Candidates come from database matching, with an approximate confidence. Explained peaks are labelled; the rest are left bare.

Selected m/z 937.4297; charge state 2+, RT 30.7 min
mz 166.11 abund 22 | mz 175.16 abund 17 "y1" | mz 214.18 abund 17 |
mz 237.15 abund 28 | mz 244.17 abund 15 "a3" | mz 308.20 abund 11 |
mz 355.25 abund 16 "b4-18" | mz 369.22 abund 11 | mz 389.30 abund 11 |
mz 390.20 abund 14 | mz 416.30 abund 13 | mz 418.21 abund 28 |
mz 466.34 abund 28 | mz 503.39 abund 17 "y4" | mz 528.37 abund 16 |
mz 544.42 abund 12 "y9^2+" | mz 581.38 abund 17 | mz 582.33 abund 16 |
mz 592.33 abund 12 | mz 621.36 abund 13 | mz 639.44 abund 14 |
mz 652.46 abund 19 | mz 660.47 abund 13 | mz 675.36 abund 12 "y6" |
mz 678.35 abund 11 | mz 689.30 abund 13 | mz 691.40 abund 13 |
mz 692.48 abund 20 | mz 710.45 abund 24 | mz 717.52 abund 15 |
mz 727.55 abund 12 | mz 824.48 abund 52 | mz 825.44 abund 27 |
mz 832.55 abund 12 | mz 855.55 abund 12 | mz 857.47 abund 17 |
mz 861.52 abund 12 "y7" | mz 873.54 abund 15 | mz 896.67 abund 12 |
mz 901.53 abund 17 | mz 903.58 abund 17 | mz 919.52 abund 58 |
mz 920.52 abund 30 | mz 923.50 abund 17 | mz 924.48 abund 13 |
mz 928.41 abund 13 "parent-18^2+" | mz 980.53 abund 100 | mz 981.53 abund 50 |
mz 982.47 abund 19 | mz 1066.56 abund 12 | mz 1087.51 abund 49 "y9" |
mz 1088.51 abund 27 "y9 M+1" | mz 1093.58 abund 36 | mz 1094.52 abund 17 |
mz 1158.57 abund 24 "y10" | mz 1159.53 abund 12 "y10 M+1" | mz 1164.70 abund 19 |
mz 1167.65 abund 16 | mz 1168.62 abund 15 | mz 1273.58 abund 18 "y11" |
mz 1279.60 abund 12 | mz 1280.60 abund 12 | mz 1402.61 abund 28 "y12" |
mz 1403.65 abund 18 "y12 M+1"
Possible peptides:
#1 AVTTVEDAPEWGDQEAR - 99%
Mods: none; Molecular formula: C79H120N22O31; Precursor error: -2.2 ppm; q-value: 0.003; Observed mass: 1872.845 Da; Termini: one end was not made by the enzyme

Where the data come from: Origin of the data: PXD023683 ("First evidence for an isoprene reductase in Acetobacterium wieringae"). An anaerobic enrichment culture dominated by Acetobacterium wieringae (with a minor Comamonas sp.) was grown on H2/bicarbonate with or without isoprene to find proteins involved in isoprene reduction to methylbutene. Label-free comparative metaproteomics of replicate cultures from both conditions was combined with metagenome-assembled genomes. Pooled cell aggregates bead-beaten, 30 kDa filter washed, FASP with DTT/iodoacetamide and trypsin; nanoLC C18 30 min gradient, Orbitrap Fusion Lumos positive ESI data-dependent acquisition, label-free. The sample: organism: enrichment culture (Acetobacterium wieringae and Comamonas sp.); material: cells; medium: H2/bicarbonate minimal medium; treatment: no isoprene; time: 10 days. Digestion of the proteins employed trypsin. Measured on Orbitrap Fusion Lumos (HCD). Fragment m/z values are accurate only to about 0.5.